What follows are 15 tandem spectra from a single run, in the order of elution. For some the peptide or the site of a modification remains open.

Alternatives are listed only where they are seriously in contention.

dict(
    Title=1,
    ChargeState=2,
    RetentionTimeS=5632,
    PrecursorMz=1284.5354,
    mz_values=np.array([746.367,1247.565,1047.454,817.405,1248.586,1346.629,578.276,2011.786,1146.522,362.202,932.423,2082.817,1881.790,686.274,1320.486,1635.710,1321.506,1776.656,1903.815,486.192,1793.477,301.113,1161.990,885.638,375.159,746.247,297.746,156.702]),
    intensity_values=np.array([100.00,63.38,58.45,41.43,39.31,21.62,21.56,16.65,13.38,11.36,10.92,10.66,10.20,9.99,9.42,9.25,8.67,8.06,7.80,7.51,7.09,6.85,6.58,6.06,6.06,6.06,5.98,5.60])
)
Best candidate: NDAGQAEC[Carbamidomethyl]SC[Carbamidomethyl]QVTVDDAPASENTK as its M+1 isotope
Probability: 90%
Formula: C99H159N31O45S2 | Calculated mass: 2566.0548 Da | Bond coverage: 12 of 23
Labelled peaks:
362.202,y3+
578.276,y5+
746.367,y7+
817.405,y8+
932.423,y9+
1047.454,y10+
1146.522,y11+
1247.565,y12+
1346.629,y13+
1881.790,y17+
301.113,b3+
486.192,b5+
686.274,b7+
1320.486,b12+

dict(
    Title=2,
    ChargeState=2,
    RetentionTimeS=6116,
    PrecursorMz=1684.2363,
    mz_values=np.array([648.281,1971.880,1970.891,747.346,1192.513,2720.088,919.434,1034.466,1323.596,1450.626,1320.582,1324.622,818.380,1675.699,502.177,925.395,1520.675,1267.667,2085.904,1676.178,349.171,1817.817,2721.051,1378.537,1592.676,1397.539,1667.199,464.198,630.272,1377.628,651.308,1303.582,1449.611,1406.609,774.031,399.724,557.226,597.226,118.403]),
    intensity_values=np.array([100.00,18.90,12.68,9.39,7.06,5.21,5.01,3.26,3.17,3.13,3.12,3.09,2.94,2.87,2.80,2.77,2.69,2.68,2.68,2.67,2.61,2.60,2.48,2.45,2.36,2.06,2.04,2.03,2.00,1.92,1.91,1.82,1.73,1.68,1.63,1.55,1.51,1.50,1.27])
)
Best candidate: NAEQNGPVDGQGDNPGPQAAEQGTDTAVPSDSDK as its M+1 isotope
Probability: 85%
Formula: C134H208N42O60 | Calculated mass: 3365.4516 Da | Bond coverage: 14 of 33
Labelled peaks:
349.171,y3+
464.198,y4+
648.281,y6+
747.346,y7+
818.380,y8+
919.434,y9+
1034.466,y10+
1192.513,y12+
1320.582,y13+
1449.611,y14+
1520.675,y15+
1970.891,y20+
557.226,b5+
925.395,b9+
630.272,y6-H2O+
1303.582,y13-NH3+
597.226,b6-NH3+
1378.537,b14-H2O+
502.177,int(PSDSD)
1450.626,y14+ 13C
1971.880,y20+ 13C

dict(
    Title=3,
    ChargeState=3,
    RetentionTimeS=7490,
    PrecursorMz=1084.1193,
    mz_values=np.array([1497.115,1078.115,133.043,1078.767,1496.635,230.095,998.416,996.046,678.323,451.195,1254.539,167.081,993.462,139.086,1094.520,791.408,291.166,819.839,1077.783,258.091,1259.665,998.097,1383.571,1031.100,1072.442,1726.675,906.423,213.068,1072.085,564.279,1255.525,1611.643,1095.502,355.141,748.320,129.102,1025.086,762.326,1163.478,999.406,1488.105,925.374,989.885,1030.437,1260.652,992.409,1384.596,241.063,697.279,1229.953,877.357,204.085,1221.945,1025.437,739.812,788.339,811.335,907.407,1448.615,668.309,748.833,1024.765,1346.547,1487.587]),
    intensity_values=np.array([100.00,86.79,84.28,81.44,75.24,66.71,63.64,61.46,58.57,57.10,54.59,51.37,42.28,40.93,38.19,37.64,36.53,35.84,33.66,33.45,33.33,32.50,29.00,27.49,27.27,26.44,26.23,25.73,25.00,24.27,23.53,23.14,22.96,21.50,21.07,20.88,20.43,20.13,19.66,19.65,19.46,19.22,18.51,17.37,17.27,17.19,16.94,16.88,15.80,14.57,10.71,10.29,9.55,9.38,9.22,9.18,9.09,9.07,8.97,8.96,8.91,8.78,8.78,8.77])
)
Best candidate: C[Carbamidomethyl]PPGFTQHHTSC[Carbamidomethyl]IDNNEC[Carbamidomethyl]TSDINLC[Carbamidomethyl]GSK as its M+1 isotope
Probability: 75%
Lower-ranked matches: C[Carbamidomethyl]PPGFTQHHTSC[Carbamidomethyl]IDN[Deamidated]NEC[Carbamidomethyl]TSDINLC[Carbamidomethyl]GSK [10%]; C[Carbamidomethyl]PPGFTQHHTSC[Carbamidomethyl]IDNN[Deamidated]EC[Carbamidomethyl]TSDINLC[Carbamidomethyl]GSK [5%]
Labelled peaks (first sequence):
291.166,y3+
451.195,y4+
564.279,y5+
678.323,y6+
791.408,y7+
906.423,y8+
993.462,y9+
1094.520,y10+
1254.539,y11+
1383.571,y12+
1611.643,y14+
1726.675,y15+
1496.635,y26++
1030.437,y27+++
258.091,b2+
355.141,b3+
788.339,b7+
762.326,b13++
819.839,b14++
998.416,b17++
1229.953,b21++
129.102,y1-H2O+
1488.105,y26-NH3++
697.279,b12-NH3++
811.335,b14-NH3++
925.374,b16-NH3++
989.885,b17-NH3++
1163.478,b20-H2O++
133.043,a1+
230.095,a2+
1077.783,prec-H2O+++
1078.115,prec-NH3+++
668.309,int(PGFTQH)

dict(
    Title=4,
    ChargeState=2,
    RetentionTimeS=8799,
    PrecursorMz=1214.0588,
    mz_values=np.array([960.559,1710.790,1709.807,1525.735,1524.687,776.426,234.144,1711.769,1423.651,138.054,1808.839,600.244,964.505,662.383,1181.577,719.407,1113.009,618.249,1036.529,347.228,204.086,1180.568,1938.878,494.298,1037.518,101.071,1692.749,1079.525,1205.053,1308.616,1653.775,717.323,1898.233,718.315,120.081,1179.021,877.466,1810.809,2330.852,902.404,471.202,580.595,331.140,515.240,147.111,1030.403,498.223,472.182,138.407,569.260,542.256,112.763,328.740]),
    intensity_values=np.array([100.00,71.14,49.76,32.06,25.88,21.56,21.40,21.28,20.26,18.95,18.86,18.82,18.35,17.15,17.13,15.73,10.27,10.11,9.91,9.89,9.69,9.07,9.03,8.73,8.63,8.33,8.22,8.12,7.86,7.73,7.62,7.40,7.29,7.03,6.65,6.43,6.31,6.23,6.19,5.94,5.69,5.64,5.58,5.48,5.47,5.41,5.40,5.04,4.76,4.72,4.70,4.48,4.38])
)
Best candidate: AMQGTEVGQTDQTDSTGGPAFLSK as its M+1 isotope
Probability: 85%
Formula: C100H160N28O40S | Calculated mass: 2425.1067 Da | Bond coverage: 17 of 23
Labelled peaks:
147.111,y1+
234.144,y2+
347.228,y3+
494.298,y4+
662.383,y6+
719.407,y7+
776.426,y8+
877.466,y9+
964.505,y10+
1079.525,y11+
1180.568,y12+
1308.616,y13+
1423.651,y14+
1524.687,y15+
1709.807,y17+
1808.839,y18+
331.140,b3+
618.249,b6+
717.323,b7+
902.404,b9+
1692.749,y17-NH3+
471.202,b5-H2O+
472.182,b5-NH3+
600.244,b6-H2O+
1205.053,prec-NH3++
101.071,Imm-Q
120.081,Imm-F
1181.577,y12+ 13C

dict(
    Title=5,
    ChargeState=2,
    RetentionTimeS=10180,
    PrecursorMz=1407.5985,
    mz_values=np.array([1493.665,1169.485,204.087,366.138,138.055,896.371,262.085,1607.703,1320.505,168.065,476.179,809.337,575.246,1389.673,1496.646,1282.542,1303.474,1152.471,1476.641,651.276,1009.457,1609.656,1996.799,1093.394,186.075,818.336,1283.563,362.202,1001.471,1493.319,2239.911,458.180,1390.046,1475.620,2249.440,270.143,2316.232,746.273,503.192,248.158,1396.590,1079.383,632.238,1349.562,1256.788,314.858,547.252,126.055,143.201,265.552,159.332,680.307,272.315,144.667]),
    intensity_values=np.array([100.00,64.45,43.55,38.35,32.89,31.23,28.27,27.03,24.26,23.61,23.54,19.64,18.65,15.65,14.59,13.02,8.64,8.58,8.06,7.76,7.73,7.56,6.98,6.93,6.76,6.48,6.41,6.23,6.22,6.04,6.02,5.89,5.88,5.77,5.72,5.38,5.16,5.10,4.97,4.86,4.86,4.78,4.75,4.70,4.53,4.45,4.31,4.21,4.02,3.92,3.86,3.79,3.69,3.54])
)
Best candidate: TC[Carbamidomethyl]VDVNEC[Carbamidomethyl]DLNPNIC[Carbamidomethyl]LSGTC[Carbamidomethyl]ENTK as its M+1 isotope
Probability: 90%
Formula: C110H181N33O45S4 | Calculated mass: 2812.1772 Da | Bond coverage: 14 of 23
Labelled peaks:
248.158,y2+
362.202,y3+
651.276,y5+
809.337,y7+
896.371,y8+
1009.457,y9+
1169.485,y10+
1493.665,y13+
1607.703,y14+
262.085,b2+
476.179,b4+
575.246,b5+
818.336,b7+
1093.394,b9+
1320.505,b11+
1152.471,y10-NH3+
1476.641,y13-NH3+
1303.474,b11-NH3+
547.252,a5+
503.192,int(VNEC[Carbamidomethyl])

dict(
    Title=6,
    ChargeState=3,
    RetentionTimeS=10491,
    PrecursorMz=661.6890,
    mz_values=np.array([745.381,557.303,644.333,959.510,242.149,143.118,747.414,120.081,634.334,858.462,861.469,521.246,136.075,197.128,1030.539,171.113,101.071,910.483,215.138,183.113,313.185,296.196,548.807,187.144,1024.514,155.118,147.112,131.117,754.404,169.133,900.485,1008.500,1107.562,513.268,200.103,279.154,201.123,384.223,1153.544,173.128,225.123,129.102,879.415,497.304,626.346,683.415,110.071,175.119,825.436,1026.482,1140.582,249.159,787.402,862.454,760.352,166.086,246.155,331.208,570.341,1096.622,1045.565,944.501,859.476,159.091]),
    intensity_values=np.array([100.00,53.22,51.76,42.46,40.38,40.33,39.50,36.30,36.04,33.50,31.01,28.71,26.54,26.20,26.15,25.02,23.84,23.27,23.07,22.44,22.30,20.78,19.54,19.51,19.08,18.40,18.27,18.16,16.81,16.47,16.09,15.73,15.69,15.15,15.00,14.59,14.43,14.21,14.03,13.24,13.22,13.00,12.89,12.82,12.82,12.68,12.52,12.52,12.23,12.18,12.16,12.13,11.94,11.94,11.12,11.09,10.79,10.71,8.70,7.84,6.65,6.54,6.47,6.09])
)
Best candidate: LQAALEQAQATLTSPEVGR
Probability: 99%
Formula: C84H143N25O30 | Calculated mass: 1982.0433 Da | Bond coverage: 15 of 18
Labelled peaks:
175.119,y1+
331.208,y3+
557.303,y5+
279.154,y5++
644.333,y6+
745.381,y7+
858.462,y8+
959.510,y9+
1030.539,y10+
242.149,b2+
313.185,b3+
384.223,b4+
497.304,b5+
626.346,b6+
754.404,b7+
825.436,b8+
1140.582,y11-H2O+
862.454,y17-H2O++
225.123,b2-NH3+
1107.562,b11-H2O+
101.071,Imm-Q

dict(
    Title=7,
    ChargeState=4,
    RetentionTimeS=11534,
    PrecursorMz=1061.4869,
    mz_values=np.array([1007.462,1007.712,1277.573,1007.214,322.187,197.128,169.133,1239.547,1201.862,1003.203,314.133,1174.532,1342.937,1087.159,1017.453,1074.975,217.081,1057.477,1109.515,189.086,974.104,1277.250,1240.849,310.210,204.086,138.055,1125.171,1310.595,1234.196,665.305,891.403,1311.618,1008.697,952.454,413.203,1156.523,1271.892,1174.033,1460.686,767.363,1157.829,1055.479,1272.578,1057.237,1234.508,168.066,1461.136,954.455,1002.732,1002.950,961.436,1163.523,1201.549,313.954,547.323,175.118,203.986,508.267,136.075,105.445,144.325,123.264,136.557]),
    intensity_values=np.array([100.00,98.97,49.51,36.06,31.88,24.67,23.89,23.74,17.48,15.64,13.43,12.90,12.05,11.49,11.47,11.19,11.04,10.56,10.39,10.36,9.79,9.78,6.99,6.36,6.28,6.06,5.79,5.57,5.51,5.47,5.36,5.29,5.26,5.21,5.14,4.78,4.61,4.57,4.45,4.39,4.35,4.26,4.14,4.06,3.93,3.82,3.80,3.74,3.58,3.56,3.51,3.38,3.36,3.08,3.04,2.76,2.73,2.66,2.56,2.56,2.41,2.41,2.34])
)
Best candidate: SEPVINNDNPLESN[Deamidated]DEKEGQEATC[Carbamidomethyl]SRPQIVPEPMDFR
Probability: 30%
Lower-ranked matches: SEPVINN[Deamidated]DNPLESNDEKEGQEATC[Carbamidomethyl]SRPQIVPEPMDFR [15%]; SEPVINNDN[Deamidated]PLESNDEKEGQEATC[Carbamidomethyl]SRPQIVPEPMDFR [15%]; SEPVIN[Deamidated]NDNPLESNDEKEGQEATC[Carbamidomethyl]SRPQIVPEPMDFR [15%]
The peaks do not settle the modification site.
Labelled peaks (first sequence):
175.118,y1+
322.187,y2+
665.305,y5+
891.403,y7+
952.454,y16++
1109.515,y19++
1174.033,y20++
1461.136,y25++
1017.453,y26+++
1201.862,y31+++
1277.573,y33+++
1310.595,y34+++
1342.937,y35+++
1007.462,y35++++
217.081,b2+
314.133,b3+
413.203,b4+
1311.618,y11-NH3+
508.267,b5-H2O+
189.086,a2+
310.210,int(PVI)
1007.712,y35++++ 13C

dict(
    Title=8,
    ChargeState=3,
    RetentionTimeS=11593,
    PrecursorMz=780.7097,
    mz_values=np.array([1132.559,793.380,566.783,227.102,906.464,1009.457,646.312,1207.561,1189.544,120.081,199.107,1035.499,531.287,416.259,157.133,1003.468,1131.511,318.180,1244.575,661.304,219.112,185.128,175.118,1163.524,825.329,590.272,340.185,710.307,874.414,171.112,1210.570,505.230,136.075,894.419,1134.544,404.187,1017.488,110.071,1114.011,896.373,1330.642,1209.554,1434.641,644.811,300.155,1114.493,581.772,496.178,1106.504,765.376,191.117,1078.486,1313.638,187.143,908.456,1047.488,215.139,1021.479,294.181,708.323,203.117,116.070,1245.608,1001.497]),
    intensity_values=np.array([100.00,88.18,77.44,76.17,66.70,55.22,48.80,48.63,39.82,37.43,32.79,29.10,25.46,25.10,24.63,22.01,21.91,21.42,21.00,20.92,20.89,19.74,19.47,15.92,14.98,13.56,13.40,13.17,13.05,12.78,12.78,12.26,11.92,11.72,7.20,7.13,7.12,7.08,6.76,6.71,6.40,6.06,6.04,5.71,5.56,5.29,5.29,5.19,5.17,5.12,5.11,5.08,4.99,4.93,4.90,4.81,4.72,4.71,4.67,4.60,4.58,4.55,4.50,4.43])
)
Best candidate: LADTLNHEDPTPEIFDDIQR as its M+1 isotope
Probability: 90%
Formula: C101H155N27O37 | Calculated mass: 2338.1077 Da | Bond coverage: 13 of 19
Labelled peaks:
175.118,y1+
416.259,y3+
531.287,y4+
646.312,y5+
793.380,y6+
906.464,y7+
1035.499,y8+
1132.559,y9+
566.783,y9++
185.128,b2+
300.155,b3+
894.419,b8+
1009.457,b9+
505.230,b9++
1106.504,b10+
1207.561,b11+
1017.488,y8-H2O+
1313.638,y11-NH3+
1189.544,b11-H2O+
708.323,b13-H2O++
157.133,a2+
171.112,int(PT-CO)
187.143,int(TL-CO)
199.107,int(PT)
215.139,int(TL)
227.102,int(PE)
340.185,int(PEI)
496.178,int(NHED)
110.071,Imm-H
120.081,Imm-F

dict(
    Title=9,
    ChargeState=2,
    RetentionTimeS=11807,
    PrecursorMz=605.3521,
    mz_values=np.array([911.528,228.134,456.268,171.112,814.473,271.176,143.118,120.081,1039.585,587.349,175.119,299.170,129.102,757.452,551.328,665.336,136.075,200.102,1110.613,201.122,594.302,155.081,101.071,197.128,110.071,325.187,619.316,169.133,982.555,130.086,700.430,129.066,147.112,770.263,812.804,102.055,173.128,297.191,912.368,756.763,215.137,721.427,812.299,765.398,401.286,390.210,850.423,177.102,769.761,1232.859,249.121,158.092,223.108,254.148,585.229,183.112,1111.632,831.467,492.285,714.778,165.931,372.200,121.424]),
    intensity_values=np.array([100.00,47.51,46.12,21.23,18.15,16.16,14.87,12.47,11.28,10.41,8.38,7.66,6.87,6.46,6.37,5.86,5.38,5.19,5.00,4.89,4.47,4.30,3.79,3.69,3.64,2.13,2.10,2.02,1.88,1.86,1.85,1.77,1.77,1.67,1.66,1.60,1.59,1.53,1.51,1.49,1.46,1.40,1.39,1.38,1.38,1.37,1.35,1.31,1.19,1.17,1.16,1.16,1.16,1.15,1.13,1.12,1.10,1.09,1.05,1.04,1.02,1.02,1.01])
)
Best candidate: VAGAPGGLGELLR
Probability: 99%
Formula: C53H92N16O16 | Calculated mass: 1208.6877 Da | Bond coverage: 10 of 12
Labelled peaks:
175.119,y1+
401.286,y3+
587.349,y5+
700.430,y6+
757.452,y7+
814.473,y8+
911.528,y9+
456.268,y9++
982.555,y10+
1039.585,y11+
1110.613,y12+
171.112,b2+
228.134,b3+
299.170,b4+
158.092,y1-NH3+
271.176,y2-NH3+
143.118,a2+
101.071,int(AG-CO)
129.066,int(AG)
155.081,int(PG)
200.102,int(AGA)
325.187,int(PGGL)
102.055,Imm-E

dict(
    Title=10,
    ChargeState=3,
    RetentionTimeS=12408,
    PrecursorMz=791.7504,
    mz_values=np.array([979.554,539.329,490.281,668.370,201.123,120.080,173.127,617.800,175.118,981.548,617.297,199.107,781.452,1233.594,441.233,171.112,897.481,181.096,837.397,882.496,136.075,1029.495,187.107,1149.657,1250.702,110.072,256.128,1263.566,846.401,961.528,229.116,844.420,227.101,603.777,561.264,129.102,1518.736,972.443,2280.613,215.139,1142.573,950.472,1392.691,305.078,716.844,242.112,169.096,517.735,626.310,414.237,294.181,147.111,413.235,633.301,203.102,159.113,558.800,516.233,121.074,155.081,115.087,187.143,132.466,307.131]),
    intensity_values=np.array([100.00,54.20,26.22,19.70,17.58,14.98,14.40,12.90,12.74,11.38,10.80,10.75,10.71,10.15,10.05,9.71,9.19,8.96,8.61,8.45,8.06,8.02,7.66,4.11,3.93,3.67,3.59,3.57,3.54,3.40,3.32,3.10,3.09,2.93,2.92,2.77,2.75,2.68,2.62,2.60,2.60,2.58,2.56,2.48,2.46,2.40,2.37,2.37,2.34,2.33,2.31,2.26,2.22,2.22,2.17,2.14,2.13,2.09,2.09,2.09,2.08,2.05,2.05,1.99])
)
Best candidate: VSSTWTTTTSATGLPTLEPAPVR
Probability: 90%
Formula: C104H169N27O36 | Calculated mass: 2372.2224 Da | Bond coverage: 10 of 22
Labelled peaks:
175.118,y1+
539.329,y5+
668.370,y6+
781.452,y7+
882.496,y8+
979.554,y9+
490.281,y9++
1149.657,y11+
1250.702,y12+
187.107,b2+
561.264,b5+
169.096,b2-H2O+
256.128,b3-H2O+
846.401,b8-H2O+
159.113,a2+
171.112,int(GL)
181.096,int(PT-H2O)
187.143,int(TL-CO)
199.107,int(PT)
203.102,int(TT)
215.139,int(TL)
227.101,int(EP)
441.233,int(PTLE)

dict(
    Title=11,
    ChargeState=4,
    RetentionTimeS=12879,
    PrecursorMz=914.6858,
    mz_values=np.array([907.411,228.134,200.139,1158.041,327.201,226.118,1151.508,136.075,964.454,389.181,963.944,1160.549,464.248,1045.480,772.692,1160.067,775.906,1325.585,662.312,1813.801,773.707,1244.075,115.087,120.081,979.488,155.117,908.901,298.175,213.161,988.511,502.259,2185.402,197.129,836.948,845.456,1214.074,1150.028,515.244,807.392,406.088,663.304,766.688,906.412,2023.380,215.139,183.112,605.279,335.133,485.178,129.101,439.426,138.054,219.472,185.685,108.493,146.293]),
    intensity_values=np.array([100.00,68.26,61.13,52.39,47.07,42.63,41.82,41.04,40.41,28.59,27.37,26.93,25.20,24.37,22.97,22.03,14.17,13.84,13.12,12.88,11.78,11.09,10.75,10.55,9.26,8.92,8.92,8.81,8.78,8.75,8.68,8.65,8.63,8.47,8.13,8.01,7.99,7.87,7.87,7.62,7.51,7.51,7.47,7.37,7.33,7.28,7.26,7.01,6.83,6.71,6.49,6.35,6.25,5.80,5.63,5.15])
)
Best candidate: NLVFSSSATVYGNPQYLPLDEAHPTGGC[Carbamidomethyl]TNPYGK as its M+1 isotope
Probability: 55%
Labelled peaks:
464.248,y4+
1151.508,y11+
1813.801,y17+
907.411,y17++
605.279,y17+++
963.944,y18++
1045.480,y19++
1158.041,y21++
228.134,b2+
327.201,b3+
129.101,y1-H2O+
662.312,y6-NH3+
988.511,b10-H2O+
1244.075,b23-NH3++
200.139,a2+
213.161,int(LV)
226.118,int(PQ)
335.133,int(YGN)
389.181,int(PQY)
663.304,int(PLDEAH)
120.081,Imm-F
136.075,Imm-Y
964.454,y18++ 13C

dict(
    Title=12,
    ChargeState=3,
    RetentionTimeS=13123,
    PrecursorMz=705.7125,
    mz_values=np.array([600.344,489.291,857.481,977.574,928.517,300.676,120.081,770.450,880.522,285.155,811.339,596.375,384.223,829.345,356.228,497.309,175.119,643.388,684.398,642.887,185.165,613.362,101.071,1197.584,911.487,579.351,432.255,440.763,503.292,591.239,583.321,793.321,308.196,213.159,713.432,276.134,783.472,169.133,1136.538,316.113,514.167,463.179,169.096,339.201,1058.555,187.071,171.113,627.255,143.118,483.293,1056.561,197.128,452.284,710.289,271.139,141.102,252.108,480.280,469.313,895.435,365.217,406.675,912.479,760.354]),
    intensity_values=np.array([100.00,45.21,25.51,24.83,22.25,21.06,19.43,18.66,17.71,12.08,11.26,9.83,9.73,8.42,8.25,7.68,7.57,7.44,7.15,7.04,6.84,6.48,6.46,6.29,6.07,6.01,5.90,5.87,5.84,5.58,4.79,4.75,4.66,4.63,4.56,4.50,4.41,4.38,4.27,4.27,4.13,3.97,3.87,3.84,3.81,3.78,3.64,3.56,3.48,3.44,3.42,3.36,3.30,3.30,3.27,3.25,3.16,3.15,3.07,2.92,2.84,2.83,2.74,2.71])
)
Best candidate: LGNVLVADEFQASGIPASGIR as its M+1 isotope
Probability: 90%
Formula: C93H152N26O30 | Calculated mass: 2113.1168 Da | Bond coverage: 15 of 20
Labelled peaks:
175.119,y1+
432.255,y4+
503.292,y5+
600.344,y6+
300.676,y6++
713.432,y7+
770.450,y8+
857.481,y9+
928.517,y10+
171.113,b2+
285.155,b3+
384.223,b4+
497.309,b5+
596.375,b6+
911.487,b9+
1058.555,b10+
583.321,y6-NH3+
480.280,b5-NH3+
579.351,b6-NH3+
143.118,a2+
356.228,a4+
469.313,a5+
141.102,int(PA-CO)
169.096,int(PA)
185.165,int(VL-CO)
187.071,int(AD)
213.159,int(VL)
271.139,int(GNV)
276.134,int(FQ)
316.113,int(ADE)
339.201,int(GIPA)
463.179,int(ADEF)
101.071,Imm-Q
120.081,Imm-F

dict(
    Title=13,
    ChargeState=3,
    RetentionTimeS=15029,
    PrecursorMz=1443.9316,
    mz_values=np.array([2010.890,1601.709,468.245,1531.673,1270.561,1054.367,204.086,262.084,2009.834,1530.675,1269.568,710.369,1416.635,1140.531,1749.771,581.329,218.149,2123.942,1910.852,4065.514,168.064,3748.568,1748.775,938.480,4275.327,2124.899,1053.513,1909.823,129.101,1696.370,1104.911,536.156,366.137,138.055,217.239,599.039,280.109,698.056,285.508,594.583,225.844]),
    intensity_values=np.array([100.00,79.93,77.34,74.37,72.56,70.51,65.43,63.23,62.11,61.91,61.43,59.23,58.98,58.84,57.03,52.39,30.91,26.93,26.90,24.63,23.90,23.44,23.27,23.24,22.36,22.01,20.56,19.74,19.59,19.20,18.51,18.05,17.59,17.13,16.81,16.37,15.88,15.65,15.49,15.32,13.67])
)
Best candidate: TC[Carbamidomethyl]NC[Carbamidomethyl]ETEDYGEKFDENDVITC[Carbamidomethyl]FANFESDEVELSYAK as its M+1 isotope
Probability: 80%
Lower-ranked matches: TC[Carbamidomethyl]NC[Carbamidomethyl]ETEDYGEKFDENDVITC[Carbamidomethyl]FAN[Deamidated]FESDEVELSYAK [10%]
The 1 Da shift has two readings: isotope or deamidation.
Labelled peaks (first sequence):
218.149,y2+
468.245,y4+
581.329,y5+
710.369,y6+
938.480,y8+
1053.513,y9+
1140.531,y10+
1269.568,y11+
1416.635,y12+
1530.675,y13+
1601.709,y14+
1748.775,y15+
2009.834,y17+
262.084,b2+
536.156,b4+
1054.367,b17++
129.101,y1-H2O+
1270.561,y11+ 13C
1531.673,y13+ 13C
1749.771,y15+ 13C

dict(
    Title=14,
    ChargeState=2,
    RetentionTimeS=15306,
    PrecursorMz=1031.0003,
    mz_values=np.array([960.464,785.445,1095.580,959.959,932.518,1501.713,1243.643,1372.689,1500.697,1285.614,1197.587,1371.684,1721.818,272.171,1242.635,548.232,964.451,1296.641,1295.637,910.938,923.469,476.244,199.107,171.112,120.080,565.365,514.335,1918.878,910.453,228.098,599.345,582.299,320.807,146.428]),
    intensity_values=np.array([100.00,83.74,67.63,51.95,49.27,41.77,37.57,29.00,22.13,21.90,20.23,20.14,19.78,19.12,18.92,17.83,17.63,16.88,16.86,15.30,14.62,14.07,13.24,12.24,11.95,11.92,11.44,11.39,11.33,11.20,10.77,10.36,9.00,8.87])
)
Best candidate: AAPTGYEEFYFPLVEATR
Probability: 90%
Formula: C97H137N21O29 | Calculated mass: 2059.9891 Da | Bond coverage: 7 of 17
Labelled peaks:
476.244,y4+
785.445,y7+
932.518,y8+
1095.580,y9+
1242.635,y10+
1371.684,y11+
1918.878,y16+
959.959,y16++
548.232,int(PTGYE)
120.080,Imm-F
960.464,y16++ 13C
1372.689,y11+ 13C

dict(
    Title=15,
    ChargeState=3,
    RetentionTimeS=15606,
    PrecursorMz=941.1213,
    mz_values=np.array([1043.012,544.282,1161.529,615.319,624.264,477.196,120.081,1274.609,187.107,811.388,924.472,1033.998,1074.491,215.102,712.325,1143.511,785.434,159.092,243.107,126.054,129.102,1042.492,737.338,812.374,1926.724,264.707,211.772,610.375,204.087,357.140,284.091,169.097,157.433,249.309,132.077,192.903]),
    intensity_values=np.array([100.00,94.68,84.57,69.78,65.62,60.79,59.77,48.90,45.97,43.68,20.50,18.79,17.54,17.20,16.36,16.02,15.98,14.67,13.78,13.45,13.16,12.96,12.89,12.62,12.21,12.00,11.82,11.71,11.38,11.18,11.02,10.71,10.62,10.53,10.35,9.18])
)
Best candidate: DVFDFIPGSDQLNVISC[Carbamidomethyl]Q[Deamidated]GLAPSQGR
Probability: 90%
Formula: C122H189N33O42S | Calculated mass: 2820.3389 Da | Bond coverage: 10 of 25
Labelled peaks:
544.282,y5+
615.319,y6+
785.434,y8+
1074.491,y10+
1161.529,y11+
1274.609,y12+
1043.012,y20++
215.102,b2+
477.196,b4+
624.264,b5+
1143.511,y11-H2O+
1033.998,y20-H2O++
187.107,a2+
169.097,int(AP)
357.140,int(PGSD)
120.081,Imm-F

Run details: The analysed material came from Homo sapiens. Experimental condition: fraction: 01. Digestion: trypsin. Fragmentation technique: HCD.